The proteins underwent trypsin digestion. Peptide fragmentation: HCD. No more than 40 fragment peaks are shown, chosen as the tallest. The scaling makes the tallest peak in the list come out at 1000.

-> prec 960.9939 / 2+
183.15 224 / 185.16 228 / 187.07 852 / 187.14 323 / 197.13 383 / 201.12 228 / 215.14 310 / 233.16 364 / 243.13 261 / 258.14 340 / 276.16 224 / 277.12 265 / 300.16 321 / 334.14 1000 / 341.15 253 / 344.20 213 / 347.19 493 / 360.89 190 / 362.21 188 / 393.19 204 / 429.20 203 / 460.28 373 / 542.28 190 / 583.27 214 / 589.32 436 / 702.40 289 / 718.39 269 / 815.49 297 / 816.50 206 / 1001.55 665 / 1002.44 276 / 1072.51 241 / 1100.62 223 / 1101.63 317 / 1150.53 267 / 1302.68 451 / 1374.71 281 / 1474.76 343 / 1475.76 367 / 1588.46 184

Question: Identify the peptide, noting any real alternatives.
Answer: GEFLTASDVGELLEIAEK (0.99)

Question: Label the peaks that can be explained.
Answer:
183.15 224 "unknown" / 185.16 228 "unknown" / 187.07 852 "b2" / 187.14 323 "int(LT-CO)" / 197.13 383 "int(LT-H2O)" / 201.12 228 "unknown" / 215.14 310 "int(LT)" / 233.16 364 "unknown" / 243.13 261 "int(EL)" / 258.14 340 "y2-H2O" / 276.16 224 "y2" / 277.12 265 "int(EF)" / 300.16 321 "int(GEL)" / 334.14 1000 "b3" / 341.15 253 "unknown" / 344.20 213 "int(FLT-H2O)" / 347.19 493 "y3" / 360.89 190 "unknown" / 362.21 188 "int(FLT)" / 393.19 204 "unknown" / 429.20 203 "unknown" / 460.28 373 "y4" / 542.28 190 "unknown" / 583.27 214 "unknown" / 589.32 436 "y5" / 702.40 289 "y6" / 718.39 269 "unknown" / 815.49 297 "y7" / 816.50 206 "unknown" / 1001.55 665 "y9" / 1002.44 276 "unknown" / 1072.51 241 "unknown" / 1100.62 223 "y10" / 1101.63 317 "unknown" / 1150.53 267 "unknown" / 1302.68 451 "y12" / 1374.71 281 "unknown" / 1474.76 343 "y14" / 1475.76 367 "y14 M+1" / 1588.46 184 "unknown"

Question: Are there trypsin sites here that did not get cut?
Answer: There are none.

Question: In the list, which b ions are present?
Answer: b2 and b3.

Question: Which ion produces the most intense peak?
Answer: The identity of the m/z 334.14 peak is b3: the first 3 residues (GEF), charge 1+.

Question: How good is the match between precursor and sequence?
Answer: That is an error of +0.2 ppm, since the calculated m/z is 960.9937.